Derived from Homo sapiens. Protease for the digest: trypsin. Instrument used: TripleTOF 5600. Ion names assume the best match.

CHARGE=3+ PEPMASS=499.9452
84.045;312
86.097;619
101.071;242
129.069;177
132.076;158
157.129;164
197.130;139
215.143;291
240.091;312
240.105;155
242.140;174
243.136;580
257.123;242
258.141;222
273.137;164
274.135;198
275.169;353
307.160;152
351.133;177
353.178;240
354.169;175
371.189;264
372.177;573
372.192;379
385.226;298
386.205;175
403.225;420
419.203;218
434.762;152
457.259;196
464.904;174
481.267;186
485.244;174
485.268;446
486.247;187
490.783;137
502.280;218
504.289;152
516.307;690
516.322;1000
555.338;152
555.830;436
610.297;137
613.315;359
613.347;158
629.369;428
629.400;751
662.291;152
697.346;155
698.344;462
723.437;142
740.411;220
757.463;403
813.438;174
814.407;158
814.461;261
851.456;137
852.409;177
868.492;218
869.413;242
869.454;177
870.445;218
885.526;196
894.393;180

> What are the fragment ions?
[(84.045, "E-H2O immonium"), (86.097, "L/I immonium"), (101.071, "Q immonium"), (215.143, "a2"), (243.136, "b2"), (258.141, "y2-NH3"), (275.169, "y2"), (354.169, "b3-H2O"), (372.177, "b3"), (386.205, "y3-NH3"), (403.225, "y3"), (485.268, "b4"), (516.307, "y4"), (613.315, "b5"), (629.400, "y5"), (757.463, "y6"), (852.409, "b7-NH3"), (868.492, "y7-NH3"), (869.454, "b7"), (885.526, "y7")]

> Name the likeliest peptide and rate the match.
1. LEEIQQQILQQK - confident

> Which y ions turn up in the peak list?
y2, y3, y4, y5, y6 and y7.

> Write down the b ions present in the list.
b2, b3, b4, b5 and b7.

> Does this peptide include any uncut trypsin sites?
There are none.

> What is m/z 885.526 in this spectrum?
For m/z 885.526, the assignment is y7: the last 7 residues (QQILQQK), charge 1+.